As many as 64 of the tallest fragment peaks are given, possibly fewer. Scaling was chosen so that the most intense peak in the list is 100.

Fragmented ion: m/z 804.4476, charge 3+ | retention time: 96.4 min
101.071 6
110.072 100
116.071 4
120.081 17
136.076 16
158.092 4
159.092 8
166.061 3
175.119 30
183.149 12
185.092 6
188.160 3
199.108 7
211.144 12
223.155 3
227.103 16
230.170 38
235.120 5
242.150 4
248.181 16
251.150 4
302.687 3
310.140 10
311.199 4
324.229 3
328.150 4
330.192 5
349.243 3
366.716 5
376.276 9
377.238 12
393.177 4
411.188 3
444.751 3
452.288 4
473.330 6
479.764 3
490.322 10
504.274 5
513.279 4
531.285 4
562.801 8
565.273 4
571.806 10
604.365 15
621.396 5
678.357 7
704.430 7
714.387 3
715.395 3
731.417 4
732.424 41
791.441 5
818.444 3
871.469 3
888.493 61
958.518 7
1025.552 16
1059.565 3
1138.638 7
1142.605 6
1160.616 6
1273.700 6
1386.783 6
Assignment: (tmt)-FLNQPETTLLHPIIQFDR [99%]
Elemental formula: C109[13C]4H176N27[15N]O30 | Monoisotopic mass: 2410.3212 Da | Bond coverage: 14 of 17 | Species: Bos taurus
Ion assignments: y1 at 175.12; y4 at 565.27; y5 at 678.36; y6 at 791.44; y7 at 888.49; y7^2 at 444.75; y8 at 1025.55; y8^2 at 513.28; y9 at 1138.64; b1 at 377.24; b2 at 490.32; b3 at 604.37; b4 at 732.42; b6 at 958.52; b7 at 1059.57; b8 at 1160.62; b9 at 1273.70; b10 at 1386.78; y1-NH3 at 158.09; y7-NH3 at 871.47; y8-H2O^2 at 504.27; b4-NH3 at 715.40; b8-H2O at 1142.61; a1 at 349.24; a4 at 704.43; PI-CO internal at 183.15; PE-CO internal at 199.11; PI internal at 211.14; LH-CO internal at 223.16; PE internal at 227.10; HP internal at 235.12; IQ internal at 242.15; LH internal at 251.15; PET-H2O internal at 310.14; PII internal at 324.23; PET internal at 328.15; PIIQ internal at 452.29; PIIQFD internal at 714.39; imm(Q) at 101.07; imm(H) at 110.07; imm(F) at 120.08; intact tag at 230.17

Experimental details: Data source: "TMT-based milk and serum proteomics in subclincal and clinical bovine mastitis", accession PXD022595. Taxon: Bos taurus. Enzymatic digestion was performed using trypsin. Mass spectrometer used: Q Exactive.